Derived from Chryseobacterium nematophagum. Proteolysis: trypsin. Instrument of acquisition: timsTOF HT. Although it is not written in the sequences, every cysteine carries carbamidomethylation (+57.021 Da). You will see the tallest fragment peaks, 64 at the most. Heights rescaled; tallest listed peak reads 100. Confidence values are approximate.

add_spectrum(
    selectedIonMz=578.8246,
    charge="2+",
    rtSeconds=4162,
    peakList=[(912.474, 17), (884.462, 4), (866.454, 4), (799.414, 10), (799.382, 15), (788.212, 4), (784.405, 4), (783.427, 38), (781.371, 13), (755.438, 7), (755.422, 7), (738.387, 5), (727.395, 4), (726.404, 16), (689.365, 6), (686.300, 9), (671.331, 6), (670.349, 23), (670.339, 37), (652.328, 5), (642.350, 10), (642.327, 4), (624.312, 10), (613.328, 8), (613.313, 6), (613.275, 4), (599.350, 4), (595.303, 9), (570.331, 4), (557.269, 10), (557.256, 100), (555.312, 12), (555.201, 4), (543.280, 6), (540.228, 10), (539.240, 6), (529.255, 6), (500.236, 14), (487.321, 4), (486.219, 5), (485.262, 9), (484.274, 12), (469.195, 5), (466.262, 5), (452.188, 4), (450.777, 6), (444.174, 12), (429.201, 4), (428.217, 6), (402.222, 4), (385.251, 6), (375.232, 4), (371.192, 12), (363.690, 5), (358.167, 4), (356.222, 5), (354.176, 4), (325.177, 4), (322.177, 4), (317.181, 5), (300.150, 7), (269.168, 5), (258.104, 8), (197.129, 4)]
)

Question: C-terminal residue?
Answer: L/I = leucine or isoleucine.

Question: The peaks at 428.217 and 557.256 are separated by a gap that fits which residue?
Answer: The gap amounts to 129.039; the matching residue is glutamate (E) at residue mass 129.043.

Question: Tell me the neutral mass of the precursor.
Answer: Taking the proton mass 1.00728 off the m/z and then multiplying by 2 gives 1155.635 Da.

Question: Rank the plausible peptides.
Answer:
1. DAIQEIIELL 99%

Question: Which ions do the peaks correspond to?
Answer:
b5	557.256
b7	783.427
b6	670.339
b8	912.474
int(IQE)	371.192
int(IQEI)	484.274
b5-17	540.228
a6	642.350
int(EIIE)	485.262
b3	300.150
b4	428.217
b5-18	539.240
b6-18	652.328
y3-18	356.222
y4	487.321

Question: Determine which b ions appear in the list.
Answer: b3, b4, b5, b6, b7 and b8.

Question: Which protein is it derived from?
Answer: Thioredoxin family protein (D1632_16630, A0A3M7L880), residues 178 to 187; it is shared, with other genes numbering 1.

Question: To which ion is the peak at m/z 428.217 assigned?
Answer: At m/z 428.217 the ion is b4, which denotes the first 4 residues (DAIQ), charge 1+.

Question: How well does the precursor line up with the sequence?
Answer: Expected m/z 578.8266; deviation -3.5 ppm.